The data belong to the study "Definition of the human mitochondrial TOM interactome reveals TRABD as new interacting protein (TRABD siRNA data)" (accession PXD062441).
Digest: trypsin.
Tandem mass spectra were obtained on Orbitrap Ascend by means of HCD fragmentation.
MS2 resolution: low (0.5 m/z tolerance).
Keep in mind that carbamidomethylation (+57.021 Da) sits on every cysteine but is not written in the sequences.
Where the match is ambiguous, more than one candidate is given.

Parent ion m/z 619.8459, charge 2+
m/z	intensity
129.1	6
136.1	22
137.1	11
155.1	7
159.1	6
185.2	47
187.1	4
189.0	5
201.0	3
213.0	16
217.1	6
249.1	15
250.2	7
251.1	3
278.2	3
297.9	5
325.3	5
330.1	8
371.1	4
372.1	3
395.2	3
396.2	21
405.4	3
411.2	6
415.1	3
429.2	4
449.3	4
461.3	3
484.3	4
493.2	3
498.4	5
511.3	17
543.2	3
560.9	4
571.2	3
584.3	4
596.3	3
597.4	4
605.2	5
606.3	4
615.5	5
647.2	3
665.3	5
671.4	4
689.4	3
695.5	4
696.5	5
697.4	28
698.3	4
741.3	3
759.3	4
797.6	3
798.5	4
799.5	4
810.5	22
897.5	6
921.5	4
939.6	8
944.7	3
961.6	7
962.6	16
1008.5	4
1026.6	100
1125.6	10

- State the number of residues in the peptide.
  11 residues.

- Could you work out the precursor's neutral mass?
  The expression (m/z − 1.00728) × 2 evaluates to 1237.677 Da.

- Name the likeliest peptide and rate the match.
  1. LVSELWDAGIK(+8) - 0.99

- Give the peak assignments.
  155.1 y1, 159.1 imm. W, 185.2 a2, 213.0 b2, 325.3 y3, 396.2 y4, 411.2 b4-H2O, 429.2 b4, 493.2 y5-H2O, 511.3 y5, 697.4 y6, 698.3 y6 M+1, 810.5 y7, 921.5 y8-H2O, 939.6 y8, 1008.5 y9-H2O, 1026.6 y9, 1125.6 y10